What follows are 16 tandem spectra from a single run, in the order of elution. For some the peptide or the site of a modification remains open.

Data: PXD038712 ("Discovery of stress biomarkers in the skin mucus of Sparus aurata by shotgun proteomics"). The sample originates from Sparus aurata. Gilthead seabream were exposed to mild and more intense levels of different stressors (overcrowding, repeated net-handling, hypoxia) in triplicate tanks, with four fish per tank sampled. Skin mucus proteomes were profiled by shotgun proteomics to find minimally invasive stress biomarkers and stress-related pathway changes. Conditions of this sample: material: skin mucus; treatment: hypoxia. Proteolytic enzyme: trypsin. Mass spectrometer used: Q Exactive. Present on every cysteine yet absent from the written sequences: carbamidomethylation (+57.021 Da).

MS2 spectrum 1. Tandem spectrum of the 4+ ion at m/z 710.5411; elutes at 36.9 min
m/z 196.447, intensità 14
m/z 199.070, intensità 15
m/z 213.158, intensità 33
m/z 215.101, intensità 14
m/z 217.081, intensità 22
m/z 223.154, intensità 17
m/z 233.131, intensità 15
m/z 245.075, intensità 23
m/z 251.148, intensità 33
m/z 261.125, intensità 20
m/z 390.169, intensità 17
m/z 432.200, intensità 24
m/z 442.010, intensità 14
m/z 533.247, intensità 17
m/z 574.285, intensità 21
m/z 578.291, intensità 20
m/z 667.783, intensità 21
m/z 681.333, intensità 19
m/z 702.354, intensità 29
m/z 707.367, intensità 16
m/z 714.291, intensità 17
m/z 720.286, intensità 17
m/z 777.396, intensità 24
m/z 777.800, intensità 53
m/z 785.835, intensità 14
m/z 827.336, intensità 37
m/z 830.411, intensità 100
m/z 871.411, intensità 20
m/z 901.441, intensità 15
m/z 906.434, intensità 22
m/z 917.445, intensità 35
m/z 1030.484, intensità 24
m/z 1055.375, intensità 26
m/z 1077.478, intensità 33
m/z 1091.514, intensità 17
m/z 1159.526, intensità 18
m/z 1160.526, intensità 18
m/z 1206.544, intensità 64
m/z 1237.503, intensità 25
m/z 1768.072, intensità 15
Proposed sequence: EDDPEDKDEIVDEEDDDESTRTDK, 0.60; or something else, 0.40
What each peak is: 707.37 (y6) | 720.29 (y12(2+)) | 777.80 (y13(2+)) | 827.34 (y14(2+)) | 245.08 (b2) | 1055.38 (b9-H2O) | 217.08 (a2)
Probable co-eluting peptide: SPCCSPLSTPCR (2+, m/z 711.30): 432.20 (y3) | 533.25 (y4) | 830.41 (y7) | 917.45 (y8) | 1077.48 (y9) | 1237.50 (y10)

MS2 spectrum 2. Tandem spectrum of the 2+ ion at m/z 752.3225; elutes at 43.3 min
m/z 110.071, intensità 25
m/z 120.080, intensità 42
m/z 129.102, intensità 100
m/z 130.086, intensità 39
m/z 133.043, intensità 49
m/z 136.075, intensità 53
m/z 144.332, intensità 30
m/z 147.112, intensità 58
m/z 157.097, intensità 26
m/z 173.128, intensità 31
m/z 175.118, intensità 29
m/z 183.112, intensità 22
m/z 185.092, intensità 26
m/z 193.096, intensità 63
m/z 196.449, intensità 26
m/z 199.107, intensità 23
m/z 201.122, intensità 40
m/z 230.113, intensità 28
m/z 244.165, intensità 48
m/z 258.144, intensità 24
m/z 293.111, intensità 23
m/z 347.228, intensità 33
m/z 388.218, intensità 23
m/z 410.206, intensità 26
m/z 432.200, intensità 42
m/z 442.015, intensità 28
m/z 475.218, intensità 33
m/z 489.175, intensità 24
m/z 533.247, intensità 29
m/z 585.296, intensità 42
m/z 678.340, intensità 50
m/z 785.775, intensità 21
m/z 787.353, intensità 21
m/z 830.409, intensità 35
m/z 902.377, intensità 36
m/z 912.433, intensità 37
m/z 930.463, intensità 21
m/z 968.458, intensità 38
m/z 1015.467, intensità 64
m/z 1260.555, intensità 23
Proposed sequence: GDCGVLDSDSPPER, 0.90
What each peak is: 175.12 (y1) | 585.30 (y5) | 787.35 (y7) | 902.38 (y8) | 1015.47 (y9) | 489.18 (b5) | 133.04 (C(cam) immonium)

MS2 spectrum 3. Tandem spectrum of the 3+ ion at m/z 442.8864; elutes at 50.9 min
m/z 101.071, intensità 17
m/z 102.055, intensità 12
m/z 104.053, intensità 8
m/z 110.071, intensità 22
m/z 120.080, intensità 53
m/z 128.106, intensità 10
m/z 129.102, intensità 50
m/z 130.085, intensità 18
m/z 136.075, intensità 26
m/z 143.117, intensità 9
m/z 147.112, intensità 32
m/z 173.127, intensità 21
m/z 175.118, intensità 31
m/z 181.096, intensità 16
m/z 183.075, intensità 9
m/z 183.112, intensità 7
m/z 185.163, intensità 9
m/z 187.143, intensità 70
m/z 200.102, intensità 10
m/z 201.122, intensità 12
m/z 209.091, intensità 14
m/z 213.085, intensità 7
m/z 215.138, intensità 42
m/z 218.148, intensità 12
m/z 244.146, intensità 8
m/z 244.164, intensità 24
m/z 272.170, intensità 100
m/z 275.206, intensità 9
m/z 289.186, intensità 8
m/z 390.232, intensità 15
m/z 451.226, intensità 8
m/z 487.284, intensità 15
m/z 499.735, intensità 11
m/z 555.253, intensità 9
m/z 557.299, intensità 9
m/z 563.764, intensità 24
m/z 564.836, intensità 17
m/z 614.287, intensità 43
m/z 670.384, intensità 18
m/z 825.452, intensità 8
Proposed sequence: VTQFERDFER, 0.99
What each peak is: 175.12 (y1) | 451.23 (y3) | 499.74 (y7(2+)) | 563.76 (y8(2+)) | 614.29 (y9(2+)) | 201.12 (b2) | 555.25 (y8-NH3(2+)) | 183.11 (b2-H2O) | 173.13 (a2) | 101.07 (Q immonium) | 102.06 (E immonium) | 120.08 (F immonium)

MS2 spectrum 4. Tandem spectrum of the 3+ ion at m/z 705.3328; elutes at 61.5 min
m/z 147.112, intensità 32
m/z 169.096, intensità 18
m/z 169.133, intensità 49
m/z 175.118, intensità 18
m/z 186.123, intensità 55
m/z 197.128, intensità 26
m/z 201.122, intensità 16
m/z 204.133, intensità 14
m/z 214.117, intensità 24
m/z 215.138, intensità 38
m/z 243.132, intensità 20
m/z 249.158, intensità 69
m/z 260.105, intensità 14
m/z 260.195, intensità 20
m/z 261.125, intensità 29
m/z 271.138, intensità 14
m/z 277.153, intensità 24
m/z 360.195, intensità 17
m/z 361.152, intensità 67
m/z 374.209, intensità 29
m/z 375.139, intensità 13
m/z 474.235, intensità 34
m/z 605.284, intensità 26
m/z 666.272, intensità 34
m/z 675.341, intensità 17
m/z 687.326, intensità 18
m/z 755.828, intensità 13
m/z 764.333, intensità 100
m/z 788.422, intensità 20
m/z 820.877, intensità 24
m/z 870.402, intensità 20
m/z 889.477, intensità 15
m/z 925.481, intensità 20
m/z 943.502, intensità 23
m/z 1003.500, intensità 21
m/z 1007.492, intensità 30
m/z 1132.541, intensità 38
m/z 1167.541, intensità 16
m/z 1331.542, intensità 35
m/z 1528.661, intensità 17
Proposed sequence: NVM[Oxidation]LLPVGSSDDGAHSQNEK, 0.90
What each peak is: 147.11 (y1) | 605.28 (y5) | 870.40 (y8) | 1331.54 (y13) | 666.27 (y13(2+)) | 764.33 (y15(2+)) | 820.88 (y16(2+)) | 214.12 (b2) | 361.15 (b3) | 474.24 (b4) | 186.12 (a2) | 169.13 (PV-CO internal) | 197.13 (PV internal) | 261.13 (M[Oxidation]L internal) | 360.20 (VM[Oxidation]L internal) | 374.21 (M[Oxidation]LL internal)

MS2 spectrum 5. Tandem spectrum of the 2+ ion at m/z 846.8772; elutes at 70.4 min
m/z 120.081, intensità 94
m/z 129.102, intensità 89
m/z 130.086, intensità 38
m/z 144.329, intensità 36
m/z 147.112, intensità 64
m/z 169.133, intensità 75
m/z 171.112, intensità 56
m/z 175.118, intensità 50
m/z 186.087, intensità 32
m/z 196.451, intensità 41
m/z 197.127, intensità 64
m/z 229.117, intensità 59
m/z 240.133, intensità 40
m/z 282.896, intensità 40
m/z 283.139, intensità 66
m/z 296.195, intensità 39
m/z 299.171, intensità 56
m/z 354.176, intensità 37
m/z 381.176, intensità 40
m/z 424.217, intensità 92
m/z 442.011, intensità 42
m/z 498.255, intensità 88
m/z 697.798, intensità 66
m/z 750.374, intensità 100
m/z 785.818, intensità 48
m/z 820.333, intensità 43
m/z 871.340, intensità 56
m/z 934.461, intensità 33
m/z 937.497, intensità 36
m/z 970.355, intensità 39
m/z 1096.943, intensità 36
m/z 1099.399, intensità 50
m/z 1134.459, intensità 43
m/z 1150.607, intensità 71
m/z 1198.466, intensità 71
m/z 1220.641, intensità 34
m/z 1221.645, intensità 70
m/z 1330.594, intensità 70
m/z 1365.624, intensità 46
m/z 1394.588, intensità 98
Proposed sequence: VAQPVVEM[Oxidation]DGDEMTR, 0.55; or VAQPVVEMDGDEM[Oxidation]TR, 0.35
These differ only in where the modification sits.
What each peak is (first sequence): 175.12 (y1) | 970.36 (y8) | 1099.40 (y9) | 1198.47 (y10) | 1394.59 (y12) | 697.80 (y12(2+)) | 171.11 (b2) | 299.17 (b3) | 1330.59 (y12-CH4SO) | 296.20 (PVV internal)

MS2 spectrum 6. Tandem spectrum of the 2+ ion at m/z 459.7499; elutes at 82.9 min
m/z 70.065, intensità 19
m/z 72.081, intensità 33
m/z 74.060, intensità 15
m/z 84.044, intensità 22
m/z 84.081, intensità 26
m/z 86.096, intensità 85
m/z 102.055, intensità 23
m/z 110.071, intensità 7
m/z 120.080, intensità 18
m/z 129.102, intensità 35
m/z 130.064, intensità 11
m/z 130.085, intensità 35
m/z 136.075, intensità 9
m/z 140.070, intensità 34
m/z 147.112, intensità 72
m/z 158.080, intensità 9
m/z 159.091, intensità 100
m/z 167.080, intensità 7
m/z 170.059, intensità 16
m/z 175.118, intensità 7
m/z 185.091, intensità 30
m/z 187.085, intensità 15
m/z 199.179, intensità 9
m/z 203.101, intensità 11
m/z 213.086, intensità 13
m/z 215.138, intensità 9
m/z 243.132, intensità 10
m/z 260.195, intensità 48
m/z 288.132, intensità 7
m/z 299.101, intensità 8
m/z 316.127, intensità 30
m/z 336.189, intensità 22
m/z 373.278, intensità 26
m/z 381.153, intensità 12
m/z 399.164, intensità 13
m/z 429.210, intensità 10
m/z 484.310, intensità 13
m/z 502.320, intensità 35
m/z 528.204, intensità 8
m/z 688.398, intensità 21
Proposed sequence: ETWEILK, 0.99
What each peak is: 147.11 (y1) | 260.20 (y2) | 373.28 (y3) | 502.32 (y4) | 688.40 (y5) | 129.10 (y1-H2O) | 130.09 (y1-NH3) | 484.31 (y4-H2O) | 336.19 (y5-NH3(2+)) | 213.09 (b2-H2O) | 399.16 (b3-H2O) | 528.20 (b4-H2O) | 102.06 (a1) | 203.10 (a2) | 215.14 (EI-CO internal) | 243.13 (EI internal) | 288.13 (TW internal) | 316.13 (WE internal) | 429.21 (WEI internal) | 74.06 (T immonium) | 84.04 (E-H2O immonium) | 84.08 (K-NH3 immonium) | 86.10 (L/I immonium) | 159.09 (W immonium)

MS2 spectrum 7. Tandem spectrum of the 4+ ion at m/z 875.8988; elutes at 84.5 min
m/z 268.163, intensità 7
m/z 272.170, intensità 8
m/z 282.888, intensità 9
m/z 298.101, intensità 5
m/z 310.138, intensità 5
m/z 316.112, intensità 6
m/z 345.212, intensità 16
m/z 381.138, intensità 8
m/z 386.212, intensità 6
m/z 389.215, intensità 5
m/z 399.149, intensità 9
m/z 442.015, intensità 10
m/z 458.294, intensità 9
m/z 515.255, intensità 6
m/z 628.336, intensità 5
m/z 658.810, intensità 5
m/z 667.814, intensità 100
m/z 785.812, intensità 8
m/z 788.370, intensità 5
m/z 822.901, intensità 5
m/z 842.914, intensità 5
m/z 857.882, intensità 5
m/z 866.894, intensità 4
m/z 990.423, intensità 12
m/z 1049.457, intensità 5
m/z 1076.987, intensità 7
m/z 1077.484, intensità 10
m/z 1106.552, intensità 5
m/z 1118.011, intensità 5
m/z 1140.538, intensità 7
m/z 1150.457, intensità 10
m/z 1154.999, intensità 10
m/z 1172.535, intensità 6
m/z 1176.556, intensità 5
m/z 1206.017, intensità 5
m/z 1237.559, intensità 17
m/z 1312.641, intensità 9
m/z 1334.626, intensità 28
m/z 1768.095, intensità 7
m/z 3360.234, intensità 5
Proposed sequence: EAEEVKEEEVKEEPLGPDDVVCDSCIENPR, 0.90
What each peak is: 272.17 (y2) | 386.21 (y3) | 515.26 (y4) | 628.34 (y5) | 788.37 (y6) | 990.42 (y8) | 1150.46 (y9) | 1172.54 (b10) | 1076.99 (b19(2+)) | 1118.01 (b20-NH3(2+)) | 1077.48 (b19(2+)+i)

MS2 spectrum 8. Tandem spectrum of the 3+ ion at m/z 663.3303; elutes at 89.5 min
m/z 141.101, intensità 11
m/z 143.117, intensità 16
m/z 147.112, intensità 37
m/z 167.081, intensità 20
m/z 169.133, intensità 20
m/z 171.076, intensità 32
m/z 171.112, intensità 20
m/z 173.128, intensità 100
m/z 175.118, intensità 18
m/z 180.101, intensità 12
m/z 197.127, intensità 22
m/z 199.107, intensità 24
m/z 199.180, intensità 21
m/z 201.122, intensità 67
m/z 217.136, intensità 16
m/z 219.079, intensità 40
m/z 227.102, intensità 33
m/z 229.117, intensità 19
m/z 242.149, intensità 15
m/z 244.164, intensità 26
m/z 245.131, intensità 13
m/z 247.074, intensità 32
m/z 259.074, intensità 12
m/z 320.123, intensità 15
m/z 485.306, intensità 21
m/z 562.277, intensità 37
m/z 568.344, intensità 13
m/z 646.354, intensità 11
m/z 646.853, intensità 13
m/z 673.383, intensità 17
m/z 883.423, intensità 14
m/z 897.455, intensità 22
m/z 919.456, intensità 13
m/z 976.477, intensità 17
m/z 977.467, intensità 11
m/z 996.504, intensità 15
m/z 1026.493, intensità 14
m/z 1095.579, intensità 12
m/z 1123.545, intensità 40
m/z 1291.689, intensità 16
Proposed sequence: DMVSYTPVVLDTNTAHPK, 0.90
What each peak is: 147.11 (y1) | 244.16 (y2) | 883.42 (y8) | 996.50 (y9) | 1095.58 (y10) | 1291.69 (y12) | 646.35 (y12(2+)) | 247.07 (b2) | 219.08 (a2) | 646.85 (y12(2+)+i)

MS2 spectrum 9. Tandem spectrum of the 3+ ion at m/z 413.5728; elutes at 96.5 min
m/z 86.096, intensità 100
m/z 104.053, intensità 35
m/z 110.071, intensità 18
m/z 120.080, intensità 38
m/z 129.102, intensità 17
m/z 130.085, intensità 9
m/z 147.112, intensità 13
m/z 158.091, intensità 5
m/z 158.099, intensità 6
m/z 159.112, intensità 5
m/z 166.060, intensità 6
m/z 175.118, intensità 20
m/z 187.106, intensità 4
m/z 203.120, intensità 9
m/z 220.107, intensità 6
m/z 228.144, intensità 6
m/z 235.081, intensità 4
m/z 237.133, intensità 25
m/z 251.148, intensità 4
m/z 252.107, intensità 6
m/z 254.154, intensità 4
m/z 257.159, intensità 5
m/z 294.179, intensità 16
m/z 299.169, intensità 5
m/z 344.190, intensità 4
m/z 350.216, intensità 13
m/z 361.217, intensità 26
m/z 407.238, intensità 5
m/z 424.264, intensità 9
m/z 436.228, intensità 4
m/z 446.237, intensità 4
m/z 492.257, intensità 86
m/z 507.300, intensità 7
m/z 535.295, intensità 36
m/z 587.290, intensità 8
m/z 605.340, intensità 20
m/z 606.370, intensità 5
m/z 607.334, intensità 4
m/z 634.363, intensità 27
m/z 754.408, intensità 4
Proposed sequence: VHIGQVIMSVR, 0.99
What each peak is: 175.12 (y1) | 361.22 (y3) | 492.26 (y4) | 605.34 (y5) | 237.13 (b2) | 350.22 (b3) | 407.24 (b4) | 535.30 (b5) | 634.36 (b6) | 158.09 (y1-NH3) | 257.16 (y2-NH3) | 344.19 (y3-NH3) | 507.30 (a5) | 606.37 (a6) | 159.11 (SV-CO internal) | 187.11 (SV internal) | 251.15 (HI internal) | 299.17 (IGQ internal) | 436.23 (HIGQ internal) | 86.10 (L/I immonium) | 104.05 (M immonium) | 110.07 (H immonium)

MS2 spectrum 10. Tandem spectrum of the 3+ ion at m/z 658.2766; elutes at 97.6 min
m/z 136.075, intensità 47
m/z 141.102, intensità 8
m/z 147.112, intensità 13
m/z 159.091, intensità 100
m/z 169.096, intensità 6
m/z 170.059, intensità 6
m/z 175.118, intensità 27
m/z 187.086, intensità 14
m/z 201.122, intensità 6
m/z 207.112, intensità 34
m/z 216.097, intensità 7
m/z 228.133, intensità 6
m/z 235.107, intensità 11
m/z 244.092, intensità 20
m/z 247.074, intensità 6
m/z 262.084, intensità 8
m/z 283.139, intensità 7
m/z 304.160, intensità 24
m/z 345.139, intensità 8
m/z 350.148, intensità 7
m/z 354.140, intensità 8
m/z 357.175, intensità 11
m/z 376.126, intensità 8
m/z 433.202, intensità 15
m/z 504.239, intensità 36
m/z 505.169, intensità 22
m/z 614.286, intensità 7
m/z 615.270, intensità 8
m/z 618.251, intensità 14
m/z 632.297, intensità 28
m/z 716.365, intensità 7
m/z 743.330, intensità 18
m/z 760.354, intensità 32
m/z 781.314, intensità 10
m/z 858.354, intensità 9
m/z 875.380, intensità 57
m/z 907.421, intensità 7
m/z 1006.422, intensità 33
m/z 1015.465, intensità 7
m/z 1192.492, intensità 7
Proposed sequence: CTNELYWMDQQAEER, 0.99
What each peak is: 175.12 (y1) | 304.16 (y2) | 433.20 (y3) | 504.24 (y4) | 632.30 (y5) | 760.35 (y6) | 875.38 (y7) | 1006.42 (y8) | 1192.49 (y9) | 262.08 (b2) | 376.13 (b3) | 505.17 (b4) | 618.25 (b5) | 781.31 (b6) | 614.29 (y5-H2O) | 615.27 (y5-NH3) | 743.33 (y6-NH3) | 858.35 (y7-NH3) | 216.10 (TN internal) | 244.09 (NE internal) | 247.07 (MD internal) | 345.14 (TNE internal) | 350.15 (YW internal) | 357.18 (NEL internal) | 136.08 (Y immonium) | 159.09 (W immonium)

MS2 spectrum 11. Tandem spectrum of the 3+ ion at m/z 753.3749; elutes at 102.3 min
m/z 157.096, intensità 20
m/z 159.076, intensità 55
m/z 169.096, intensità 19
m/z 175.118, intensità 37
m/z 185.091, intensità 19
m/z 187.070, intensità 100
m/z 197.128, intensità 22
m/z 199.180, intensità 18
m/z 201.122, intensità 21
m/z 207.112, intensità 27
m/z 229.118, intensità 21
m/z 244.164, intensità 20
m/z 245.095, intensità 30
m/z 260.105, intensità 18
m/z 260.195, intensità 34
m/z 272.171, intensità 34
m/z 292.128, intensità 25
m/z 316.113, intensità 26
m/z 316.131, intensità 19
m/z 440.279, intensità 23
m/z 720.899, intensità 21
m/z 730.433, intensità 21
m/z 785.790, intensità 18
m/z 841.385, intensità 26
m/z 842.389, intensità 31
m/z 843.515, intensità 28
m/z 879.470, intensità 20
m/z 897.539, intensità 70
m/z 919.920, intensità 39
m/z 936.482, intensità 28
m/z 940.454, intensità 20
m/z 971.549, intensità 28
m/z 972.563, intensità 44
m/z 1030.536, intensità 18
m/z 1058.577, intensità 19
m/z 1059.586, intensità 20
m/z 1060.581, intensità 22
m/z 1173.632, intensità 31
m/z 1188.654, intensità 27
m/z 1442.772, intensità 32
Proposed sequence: GEEADGEKPATGGSELDELLLK, 0.90
What each peak is: 260.20 (y2) | 730.43 (y6) | 843.52 (y7) | 972.56 (y8) | 1059.59 (y9) | 1173.63 (y11) | 1442.77 (y14) | 936.48 (y18(2+)) | 187.07 (b2) | 316.11 (b3) | 159.08 (a2) | 1060.58 (y9+i)

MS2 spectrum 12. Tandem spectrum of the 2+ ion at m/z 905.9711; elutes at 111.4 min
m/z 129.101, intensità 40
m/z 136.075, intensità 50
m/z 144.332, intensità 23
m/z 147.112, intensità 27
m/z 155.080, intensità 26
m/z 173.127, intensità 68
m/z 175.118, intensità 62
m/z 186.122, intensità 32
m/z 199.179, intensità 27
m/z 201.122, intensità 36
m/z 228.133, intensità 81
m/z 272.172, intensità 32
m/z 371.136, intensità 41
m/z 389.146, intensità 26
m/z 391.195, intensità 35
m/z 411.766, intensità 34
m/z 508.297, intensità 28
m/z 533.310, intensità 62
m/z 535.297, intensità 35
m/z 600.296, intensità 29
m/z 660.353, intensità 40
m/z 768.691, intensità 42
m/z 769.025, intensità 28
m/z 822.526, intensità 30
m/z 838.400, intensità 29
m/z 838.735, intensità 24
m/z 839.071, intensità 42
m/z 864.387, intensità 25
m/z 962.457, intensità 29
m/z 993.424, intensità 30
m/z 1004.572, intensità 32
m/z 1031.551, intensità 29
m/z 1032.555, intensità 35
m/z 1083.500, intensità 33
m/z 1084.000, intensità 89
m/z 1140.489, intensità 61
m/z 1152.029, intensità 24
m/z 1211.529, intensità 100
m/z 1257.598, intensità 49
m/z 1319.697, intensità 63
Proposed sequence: VQYTPM[Oxidation]APGNYLISIK, 0.90
What each peak is: 147.11 (y1) | 1004.57 (y9) | 1319.70 (y12) | 660.35 (y12(2+)) | 228.13 (b2) | 391.20 (b3) | 129.10 (y1-H2O) | 136.08 (Y immonium)

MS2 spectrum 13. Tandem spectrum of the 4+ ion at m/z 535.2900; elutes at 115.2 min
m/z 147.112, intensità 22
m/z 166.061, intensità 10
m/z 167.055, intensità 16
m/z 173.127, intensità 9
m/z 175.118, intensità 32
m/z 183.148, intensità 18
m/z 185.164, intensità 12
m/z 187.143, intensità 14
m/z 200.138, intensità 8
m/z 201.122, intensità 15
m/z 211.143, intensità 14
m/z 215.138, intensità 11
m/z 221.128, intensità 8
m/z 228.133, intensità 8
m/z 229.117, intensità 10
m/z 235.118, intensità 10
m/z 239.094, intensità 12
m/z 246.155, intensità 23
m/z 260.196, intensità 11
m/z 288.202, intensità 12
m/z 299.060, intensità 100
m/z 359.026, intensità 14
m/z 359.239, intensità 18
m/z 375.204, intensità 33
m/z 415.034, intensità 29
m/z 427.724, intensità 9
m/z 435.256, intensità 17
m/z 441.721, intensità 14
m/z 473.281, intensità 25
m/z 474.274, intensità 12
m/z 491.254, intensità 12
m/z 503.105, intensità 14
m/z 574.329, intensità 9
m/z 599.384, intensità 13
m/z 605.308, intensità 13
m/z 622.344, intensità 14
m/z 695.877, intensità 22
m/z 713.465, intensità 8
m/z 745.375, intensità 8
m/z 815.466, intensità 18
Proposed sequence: IPPHHYIHVLDQNTNIAR, 0.90
What each peak is: 175.12 (y1) | 246.16 (y2) | 359.24 (y3) | 473.28 (y4) | 574.33 (y5) | 211.14 (b2) | 745.38 (b6) | 183.15 (a2)

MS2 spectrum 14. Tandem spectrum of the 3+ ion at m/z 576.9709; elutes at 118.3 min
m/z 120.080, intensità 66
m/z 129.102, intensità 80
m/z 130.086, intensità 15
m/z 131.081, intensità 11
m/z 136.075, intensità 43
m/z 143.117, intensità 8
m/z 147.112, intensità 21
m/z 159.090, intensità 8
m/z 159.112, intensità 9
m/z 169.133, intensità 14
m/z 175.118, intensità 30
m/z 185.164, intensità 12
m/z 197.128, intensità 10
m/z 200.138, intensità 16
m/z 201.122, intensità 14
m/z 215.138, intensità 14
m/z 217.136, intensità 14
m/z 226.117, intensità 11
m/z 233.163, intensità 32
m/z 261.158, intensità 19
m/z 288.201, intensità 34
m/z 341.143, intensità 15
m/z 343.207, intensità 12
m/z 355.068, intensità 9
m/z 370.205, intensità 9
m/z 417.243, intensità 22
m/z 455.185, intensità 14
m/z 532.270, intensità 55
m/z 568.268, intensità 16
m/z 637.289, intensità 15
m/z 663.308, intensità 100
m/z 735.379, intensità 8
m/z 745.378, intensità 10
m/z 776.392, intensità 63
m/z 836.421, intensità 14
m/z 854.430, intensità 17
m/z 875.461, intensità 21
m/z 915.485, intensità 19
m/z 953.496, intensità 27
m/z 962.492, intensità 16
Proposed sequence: IFIMATHGILSSDAPR, 0.90
What each peak is: 175.12 (y1) | 343.21 (y3) | 745.38 (y7) | 915.49 (y9) | 261.16 (b2) | 233.16 (a2) | 120.08 (F immonium)

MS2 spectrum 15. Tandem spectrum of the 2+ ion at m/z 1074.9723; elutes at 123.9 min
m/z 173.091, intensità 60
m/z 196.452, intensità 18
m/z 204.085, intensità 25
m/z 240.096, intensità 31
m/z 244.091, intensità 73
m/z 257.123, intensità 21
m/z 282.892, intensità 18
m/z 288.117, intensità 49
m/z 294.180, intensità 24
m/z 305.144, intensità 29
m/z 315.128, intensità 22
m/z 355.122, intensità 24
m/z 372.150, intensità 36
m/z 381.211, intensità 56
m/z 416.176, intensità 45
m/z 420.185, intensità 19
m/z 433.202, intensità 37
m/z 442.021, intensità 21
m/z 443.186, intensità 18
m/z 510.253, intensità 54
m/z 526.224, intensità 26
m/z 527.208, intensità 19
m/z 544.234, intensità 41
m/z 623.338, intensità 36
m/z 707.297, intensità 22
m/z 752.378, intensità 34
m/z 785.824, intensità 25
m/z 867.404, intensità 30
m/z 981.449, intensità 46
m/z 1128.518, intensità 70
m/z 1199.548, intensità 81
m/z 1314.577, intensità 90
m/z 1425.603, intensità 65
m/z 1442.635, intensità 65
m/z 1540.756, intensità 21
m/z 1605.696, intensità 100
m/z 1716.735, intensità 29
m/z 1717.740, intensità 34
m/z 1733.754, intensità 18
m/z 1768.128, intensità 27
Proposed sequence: TADQQYQDAFNDELESFK, 0.99
What each peak is: 294.18 (y2) | 381.21 (y3) | 510.25 (y4) | 623.34 (y5) | 752.38 (y6) | 867.40 (y7) | 981.45 (y8) | 1128.52 (y9) | 1199.55 (y10) | 1314.58 (y11) | 1442.64 (y12) | 1605.70 (y13) | 1733.75 (y14) | 173.09 (b2) | 288.12 (b3) | 416.18 (b4) | 544.23 (b5) | 707.30 (b6) | 1425.60 (y12-NH3) | 1716.74 (y14-NH3) | 526.22 (b5-H2O) | 527.21 (b5-NH3) | 244.09 (DQ internal) | 257.12 (QQ internal) | 315.13 (ADQ internal) | 372.15 (DQQ internal) | 420.19 (QQY internal) | 443.19 (ADQQ internal) | 1717.74 (y14-NH3+i)

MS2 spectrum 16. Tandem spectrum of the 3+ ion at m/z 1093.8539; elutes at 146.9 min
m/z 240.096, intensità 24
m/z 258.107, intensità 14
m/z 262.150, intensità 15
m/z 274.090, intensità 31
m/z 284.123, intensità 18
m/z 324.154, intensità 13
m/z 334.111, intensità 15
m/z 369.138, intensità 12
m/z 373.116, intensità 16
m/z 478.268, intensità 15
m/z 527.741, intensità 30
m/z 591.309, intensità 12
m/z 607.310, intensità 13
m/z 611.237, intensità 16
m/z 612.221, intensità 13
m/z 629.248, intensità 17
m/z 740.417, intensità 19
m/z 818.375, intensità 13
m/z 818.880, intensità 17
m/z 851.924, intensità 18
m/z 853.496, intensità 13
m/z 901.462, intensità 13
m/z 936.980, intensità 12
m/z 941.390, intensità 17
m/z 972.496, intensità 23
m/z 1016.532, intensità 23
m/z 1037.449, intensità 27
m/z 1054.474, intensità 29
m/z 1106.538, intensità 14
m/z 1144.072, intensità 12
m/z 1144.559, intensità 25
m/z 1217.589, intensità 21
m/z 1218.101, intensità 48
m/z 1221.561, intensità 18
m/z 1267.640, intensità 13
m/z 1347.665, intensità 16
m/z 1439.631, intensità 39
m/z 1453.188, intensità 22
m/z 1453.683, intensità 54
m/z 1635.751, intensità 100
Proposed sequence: QQEQDPTNLYISNLPVSMDEQELESMLK, 0.90
What each peak is: 478.27 (y4) | 607.31 (y5) | 1106.54 (y9) | 1221.56 (y10) | 1439.63 (y12) | 1635.75 (y14) | 818.38 (y14(2+)) | 629.25 (b5) | 941.39 (b8) | 1054.47 (b9) | 240.10 (b2-NH3) | 369.14 (b3-NH3) | 611.24 (b5-H2O) | 612.22 (b5-NH3) | 1037.45 (b9-NH3) | 258.11 (QE internal) | 818.88 (y14(2+)+i)